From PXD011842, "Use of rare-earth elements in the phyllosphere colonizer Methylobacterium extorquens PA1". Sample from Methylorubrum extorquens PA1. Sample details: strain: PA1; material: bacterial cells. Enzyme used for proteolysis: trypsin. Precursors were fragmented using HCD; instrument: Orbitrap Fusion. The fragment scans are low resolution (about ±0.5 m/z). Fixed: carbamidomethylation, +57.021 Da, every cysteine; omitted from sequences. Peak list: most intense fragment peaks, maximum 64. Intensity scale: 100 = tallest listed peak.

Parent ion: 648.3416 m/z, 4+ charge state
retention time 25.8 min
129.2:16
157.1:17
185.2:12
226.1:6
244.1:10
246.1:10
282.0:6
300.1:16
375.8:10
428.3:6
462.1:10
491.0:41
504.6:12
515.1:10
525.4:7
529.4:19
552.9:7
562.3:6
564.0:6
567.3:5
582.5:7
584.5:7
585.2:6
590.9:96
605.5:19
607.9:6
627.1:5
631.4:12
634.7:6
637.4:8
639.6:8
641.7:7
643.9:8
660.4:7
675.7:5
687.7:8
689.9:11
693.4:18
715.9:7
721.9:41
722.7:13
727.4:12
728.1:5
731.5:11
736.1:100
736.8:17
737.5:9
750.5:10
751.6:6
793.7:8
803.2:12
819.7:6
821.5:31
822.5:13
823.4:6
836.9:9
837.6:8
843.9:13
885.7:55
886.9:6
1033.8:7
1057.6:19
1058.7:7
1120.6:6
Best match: ALDKPPAGAPSDPSTKPTKAGVEEAR, confident
Mods: none; Molecular formula: C111H184N32O39; Calculated mass: 2589.3398 Da; Precursor error: -1.0 ppm; Bond coverage: 15 of 25
Assignments: 157.1: a2+ or y1-H2O+, 185.2: b2+, 246.1: y2+, 300.1: b3+, 375.8: b8++, 428.3: b4+, 491.0: y14+++, 525.4: b5+, 529.4: y10++ or y15+++, 590.9: y17+++, 660.4: y6+, 687.7: y13++, 693.4: b7+, 721.9: y22+++, 731.5: y7+, 736.1: y14++, 750.5: b8+, 751.6: b8+ M+1, 793.7: y15++, 803.2: y24+++, 821.5: b9+, 822.5: b9+ M+1, 836.9: y16++, 885.7: y17++, 1033.8: y21++, 1057.6: y10+, 1058.7: y10+ M+1, 1120.6: b12+